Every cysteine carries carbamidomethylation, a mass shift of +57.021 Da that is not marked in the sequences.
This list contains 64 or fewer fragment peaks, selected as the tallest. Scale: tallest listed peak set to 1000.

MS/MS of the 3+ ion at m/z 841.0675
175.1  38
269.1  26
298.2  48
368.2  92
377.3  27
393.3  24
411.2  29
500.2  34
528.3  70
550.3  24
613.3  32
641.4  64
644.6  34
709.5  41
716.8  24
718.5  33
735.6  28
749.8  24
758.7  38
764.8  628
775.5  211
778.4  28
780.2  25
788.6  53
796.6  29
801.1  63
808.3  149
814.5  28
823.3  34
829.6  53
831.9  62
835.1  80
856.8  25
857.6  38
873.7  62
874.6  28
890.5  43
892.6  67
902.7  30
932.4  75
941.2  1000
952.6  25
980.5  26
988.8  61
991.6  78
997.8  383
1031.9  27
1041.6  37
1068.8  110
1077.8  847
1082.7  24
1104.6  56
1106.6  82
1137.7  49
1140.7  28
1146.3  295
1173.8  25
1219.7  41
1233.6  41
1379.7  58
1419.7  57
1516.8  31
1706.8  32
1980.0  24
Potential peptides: {"VMHCLPAHRGEEITDGVLESDR": 0.99}
Modifications: only the fixed ones; Elemental formula: C104H169N33O36S2; Calculated mass: 2520.1849 Da; Precursor error: -1.7 ppm; Matched intensity: 76%; Bonds covered: 16 of 21; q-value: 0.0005; Residues whose order the peaks leave open: A7-H8, G10-E11, V17-E19, S20-D21
Fragment annotation:
175.1: y1+
368.2: b3+
377.3: y3+
528.3: b4+
613.3: a5+
641.4: b5+
709.5: b12++
718.5: y6+
764.8: y20+++
775.5: y7+
788.6: y14++
808.3: y21+++
835.1: parent-H2O+++
890.5: y8+
892.6: y16++
902.7: b16++
941.2: y17++
991.6: y9+
997.8: y18++
1068.8: y19-H2O++
1077.8: y19++
1104.6: y10+
1146.3: y20++
1233.6: y11+
1419.7: y13+

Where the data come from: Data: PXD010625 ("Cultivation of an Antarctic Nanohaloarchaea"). Digest: trypsin. Spectra were acquired on Orbitrap Fusion Lumos. Fragment m/z values are accurate only to about 0.5.